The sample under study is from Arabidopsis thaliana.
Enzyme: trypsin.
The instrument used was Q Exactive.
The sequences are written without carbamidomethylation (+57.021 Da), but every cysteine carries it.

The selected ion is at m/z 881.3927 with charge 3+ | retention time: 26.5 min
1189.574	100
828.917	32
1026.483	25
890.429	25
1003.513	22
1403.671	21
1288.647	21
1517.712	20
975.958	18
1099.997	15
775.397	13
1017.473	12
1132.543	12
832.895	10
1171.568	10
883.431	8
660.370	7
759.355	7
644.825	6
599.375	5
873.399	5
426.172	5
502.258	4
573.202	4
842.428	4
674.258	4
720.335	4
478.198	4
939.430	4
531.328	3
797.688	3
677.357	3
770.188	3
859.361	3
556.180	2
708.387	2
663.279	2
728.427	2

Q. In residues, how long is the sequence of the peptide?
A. 23 amino acid residues.

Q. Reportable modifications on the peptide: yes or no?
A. Yes, it bears oxidation on M5.

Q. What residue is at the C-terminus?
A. That is arginine (R).

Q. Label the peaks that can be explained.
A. 531.328 [y4], 660.370 [y5], 775.397 [y6], 890.429 [y7], 1003.513 [y8], 502.258 [y8^2], 1132.543 [y9], 1189.574 [y10], 1288.647 [y11], 644.825 [y11^2], 1403.671 [y12], 1517.712 [y13], 759.355 [y13^2], 832.895 [y14^2], 975.958 [y17^2], 1026.483 [y18^2], 1099.997 [y19^2], 873.399 [y7-17], 1171.568 [y10-18], 1017.473 [y18-18^2], 573.202 [b5-18], 478.198 [TFND internal]

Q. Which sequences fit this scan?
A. EADQM[+15.9949]TGQTFNDVGEIDDEEKVR - very high

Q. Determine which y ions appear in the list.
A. y4, y5, y6, y7, y8, y9, y10, y11, y12, y13, y14, y17, y18 and y19.

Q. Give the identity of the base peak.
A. m/z 1189.574 is labelled y10, which refers to the last 10 residues (GEIDDEEKVR), charge 1+.

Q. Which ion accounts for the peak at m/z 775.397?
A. For m/z 775.397, the assignment is y6: the last 6 residues (DEEKVR), charge 1+.